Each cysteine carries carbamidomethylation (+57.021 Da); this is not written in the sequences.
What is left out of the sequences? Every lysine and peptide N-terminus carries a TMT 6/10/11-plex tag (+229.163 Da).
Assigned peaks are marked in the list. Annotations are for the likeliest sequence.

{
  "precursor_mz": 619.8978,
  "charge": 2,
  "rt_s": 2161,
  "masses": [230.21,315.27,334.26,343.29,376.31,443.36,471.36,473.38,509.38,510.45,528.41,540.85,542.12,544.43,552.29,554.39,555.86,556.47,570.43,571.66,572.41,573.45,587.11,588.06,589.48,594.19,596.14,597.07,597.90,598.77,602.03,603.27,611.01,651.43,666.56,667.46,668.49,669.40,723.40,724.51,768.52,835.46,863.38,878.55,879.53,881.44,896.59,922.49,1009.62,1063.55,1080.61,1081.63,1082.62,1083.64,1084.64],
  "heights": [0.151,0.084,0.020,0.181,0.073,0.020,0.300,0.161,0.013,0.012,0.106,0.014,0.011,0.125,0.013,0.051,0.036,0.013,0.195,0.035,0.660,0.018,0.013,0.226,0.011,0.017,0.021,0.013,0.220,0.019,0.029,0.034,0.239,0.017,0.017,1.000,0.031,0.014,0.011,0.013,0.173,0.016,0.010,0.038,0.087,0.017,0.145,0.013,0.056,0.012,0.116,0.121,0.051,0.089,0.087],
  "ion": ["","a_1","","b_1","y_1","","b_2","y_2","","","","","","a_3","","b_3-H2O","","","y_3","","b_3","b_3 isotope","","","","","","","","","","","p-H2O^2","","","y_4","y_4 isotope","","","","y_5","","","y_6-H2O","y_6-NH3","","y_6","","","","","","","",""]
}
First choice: IQTPPPK
P(correct): 0.99
Molecular formula: C52[13C]8H101N11[15N]2O14; Theoretical neutral mass: 1237.7800 Da; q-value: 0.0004; From protein: Protein PRRC2A (PRRC2A, P48634); Location: 876-882; Neutral mass: 1237.781 Da; Order not shown by the fragments: none

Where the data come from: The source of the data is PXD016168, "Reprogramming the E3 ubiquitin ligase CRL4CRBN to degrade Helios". The material is from Homo sapiens. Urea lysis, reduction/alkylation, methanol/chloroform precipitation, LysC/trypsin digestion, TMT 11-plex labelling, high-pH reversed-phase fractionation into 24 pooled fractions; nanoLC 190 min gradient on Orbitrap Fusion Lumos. enzyme=trypsin. Fragmentation by CID; spectra measured on Orbitrap Fusion Lumos. Fragment masses are of low resolution, good to about 0.5 m/z.